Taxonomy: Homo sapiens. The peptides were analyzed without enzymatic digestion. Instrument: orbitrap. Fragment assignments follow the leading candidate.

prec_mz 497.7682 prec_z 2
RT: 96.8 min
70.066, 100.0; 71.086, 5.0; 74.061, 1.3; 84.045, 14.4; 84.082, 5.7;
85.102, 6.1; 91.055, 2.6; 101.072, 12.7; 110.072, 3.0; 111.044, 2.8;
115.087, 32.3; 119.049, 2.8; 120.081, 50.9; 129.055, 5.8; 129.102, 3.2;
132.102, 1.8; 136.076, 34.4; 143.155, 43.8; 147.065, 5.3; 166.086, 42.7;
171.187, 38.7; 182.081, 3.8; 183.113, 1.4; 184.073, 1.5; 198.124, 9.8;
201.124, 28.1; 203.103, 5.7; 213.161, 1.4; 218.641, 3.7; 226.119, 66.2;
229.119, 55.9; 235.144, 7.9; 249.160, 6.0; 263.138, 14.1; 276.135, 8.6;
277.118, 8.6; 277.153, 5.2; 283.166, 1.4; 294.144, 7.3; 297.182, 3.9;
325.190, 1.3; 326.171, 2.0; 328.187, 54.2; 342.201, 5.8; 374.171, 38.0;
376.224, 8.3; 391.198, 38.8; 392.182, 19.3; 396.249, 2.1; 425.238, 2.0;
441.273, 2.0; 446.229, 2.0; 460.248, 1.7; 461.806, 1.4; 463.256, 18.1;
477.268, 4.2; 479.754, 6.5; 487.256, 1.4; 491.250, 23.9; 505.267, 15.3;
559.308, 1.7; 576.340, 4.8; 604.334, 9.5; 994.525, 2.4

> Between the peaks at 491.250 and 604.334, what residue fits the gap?
The peaks are 113.084 apart, matching leucine or isoleucine (L/I) with residue mass 113.084.

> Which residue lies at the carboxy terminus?
Phenylalanine (F)

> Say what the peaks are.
{"70.066": "immonium P", "84.045": "immonium E-H2O", "101.072": "immonium Q", "120.081": "immonium F", "136.076": "immonium Y", "166.086": "y1", "198.124": "PQ-CO internal", "201.124": "a2", "226.119": "PQ internal", "229.119": "b2", "235.144": "VY-CO internal", "249.160": "YI-CO internal", "263.138": "VY internal", "276.135": "y2-H2O", "277.118": "y2-NH3", "277.153": "YI internal", "294.144": "y2", "328.187": "b3", "374.171": "y3-NH3", "376.224": "VYI internal", "391.198": "y3", "392.182": "EVY internal", "463.256": "a4", "487.256": "y4-NH3", "491.250": "b4", "505.267": "EVYI internal", "576.340": "a5", "604.334": "b5", "994.525": "precursor"}

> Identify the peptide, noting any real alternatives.
VEVYIPQF
Assignment confidence: 99%

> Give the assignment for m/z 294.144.
m/z 294.144 corresponds to y2, i.e. the last 2 residues (QF), charge 1+.